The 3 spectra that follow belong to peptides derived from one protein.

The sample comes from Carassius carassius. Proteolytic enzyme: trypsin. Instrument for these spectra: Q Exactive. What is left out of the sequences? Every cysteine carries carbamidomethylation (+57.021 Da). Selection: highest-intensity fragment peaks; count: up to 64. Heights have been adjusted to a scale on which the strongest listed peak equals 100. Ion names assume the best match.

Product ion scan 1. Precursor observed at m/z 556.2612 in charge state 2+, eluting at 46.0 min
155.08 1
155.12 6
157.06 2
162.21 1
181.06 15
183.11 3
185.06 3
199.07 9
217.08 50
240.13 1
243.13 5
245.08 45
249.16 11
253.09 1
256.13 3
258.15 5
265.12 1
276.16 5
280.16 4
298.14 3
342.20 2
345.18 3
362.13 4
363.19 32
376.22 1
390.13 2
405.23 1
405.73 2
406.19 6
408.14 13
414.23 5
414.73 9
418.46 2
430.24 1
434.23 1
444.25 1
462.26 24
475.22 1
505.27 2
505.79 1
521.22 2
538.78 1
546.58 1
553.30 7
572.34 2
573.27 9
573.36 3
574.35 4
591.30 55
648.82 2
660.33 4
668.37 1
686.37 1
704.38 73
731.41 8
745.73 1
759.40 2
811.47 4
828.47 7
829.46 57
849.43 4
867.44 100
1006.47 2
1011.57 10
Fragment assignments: {"217.08": "a2", "243.13": "int LE", "245.08": "b2", "258.15": "y2-18", "276.16": "y2", "342.20": "int LEV", "345.18": "y3-18", "363.19": "y3", "390.13": "b3-18", "408.14": "b3", "434.23": "y7^2", "444.25": "y4-18", "462.26": "y4", "505.27": "int YLEV", "521.22": "b4", "591.30": "y5", "686.37": "y6-18", "704.38": "y6", "849.43": "y7-18", "867.44": "y7"}
Suggested sequence: DEYLEVSEK
Estimated probability: 99%
Alternative assignments: none

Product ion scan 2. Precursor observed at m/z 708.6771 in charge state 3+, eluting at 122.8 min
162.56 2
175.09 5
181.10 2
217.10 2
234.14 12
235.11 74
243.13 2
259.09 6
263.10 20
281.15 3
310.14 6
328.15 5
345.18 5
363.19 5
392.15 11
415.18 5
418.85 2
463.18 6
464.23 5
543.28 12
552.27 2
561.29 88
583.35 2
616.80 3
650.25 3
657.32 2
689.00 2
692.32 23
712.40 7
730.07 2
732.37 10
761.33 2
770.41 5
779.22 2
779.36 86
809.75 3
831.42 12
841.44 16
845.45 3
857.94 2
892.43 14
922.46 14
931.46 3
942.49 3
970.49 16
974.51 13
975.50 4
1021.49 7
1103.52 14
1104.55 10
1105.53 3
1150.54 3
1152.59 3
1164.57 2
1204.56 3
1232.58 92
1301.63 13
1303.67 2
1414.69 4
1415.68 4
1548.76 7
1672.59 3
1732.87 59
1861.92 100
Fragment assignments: {"234.14": "y2", "235.11": "a2", "243.13": "int LE", "259.09": "int EE", "263.10": "b2", "281.15": "y5^2", "310.14": "int PTE-18", "328.15": "int PTE", "345.18": "y3-18", "363.19": "y3", "392.15": "b3", "415.18": "int PTES", "463.18": "b4", "464.23": "y4", "543.28": "y5-18", "552.27": "b9^2", "561.29": "y5", "616.80": "b10^2", "692.32": "y6", "732.37": "b6", "779.36": "y7", "831.42": "y14^2", "845.45": "b7", "857.94": "y15-18^2", "892.43": "y8", "922.46": "y16-18^2", "931.46": "y16^2", "1021.49": "y9", "1150.54": "y10", "1232.58": "b10", "1414.69": "b12-18", "1415.68": "b12-17", "1548.76": "y13", "1732.87": "y15", "1861.92": "y16"}
Suggested sequence: DFEALRLEEEISMPTESK
Estimated probability: 99%
Alternative assignments: none

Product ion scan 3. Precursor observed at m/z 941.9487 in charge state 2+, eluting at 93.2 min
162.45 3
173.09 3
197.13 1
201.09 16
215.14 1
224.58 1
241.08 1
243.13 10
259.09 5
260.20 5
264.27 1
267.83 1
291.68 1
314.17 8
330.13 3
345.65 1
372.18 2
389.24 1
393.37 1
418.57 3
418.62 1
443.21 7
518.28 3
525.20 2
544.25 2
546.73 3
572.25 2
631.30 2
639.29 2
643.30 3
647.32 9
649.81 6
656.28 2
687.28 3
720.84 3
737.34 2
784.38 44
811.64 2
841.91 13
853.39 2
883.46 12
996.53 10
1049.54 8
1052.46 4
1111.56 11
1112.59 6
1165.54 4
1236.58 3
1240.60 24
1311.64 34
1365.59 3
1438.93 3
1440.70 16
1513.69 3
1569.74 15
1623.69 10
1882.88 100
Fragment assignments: {"173.09": "a2", "201.09": "b2", "215.14": "int EL-28", "241.08": "int EE-18", "243.13": "int EL", "259.09": "int EE", "260.20": "y2", "314.17": "b3", "330.13": "int EEA", "372.18": "int ELE", "389.24": "y3", "443.21": "b4", "518.28": "y4", "525.20": "int HEEE", "572.25": "b5", "643.30": "b6", "647.32": "y5", "720.84": "y12^2", "784.38": "y6", "841.91": "y14^2", "883.46": "y7", "996.53": "y8", "1111.56": "y9", "1236.58": "b11", "1240.60": "y10", "1311.64": "y11", "1440.70": "y12", "1569.74": "y13", "1623.69": "b14", "1882.88": "precursor"}
Suggested sequence: AELEEAEDLVHEEELK
Estimated probability: 99%
Alternative assignments: none

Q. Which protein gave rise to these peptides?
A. LOW QUALITY PROTEIN: microtubule-associated protein 1A-like (LOC113106275, A0A6P6PRR7, Carassius auratus).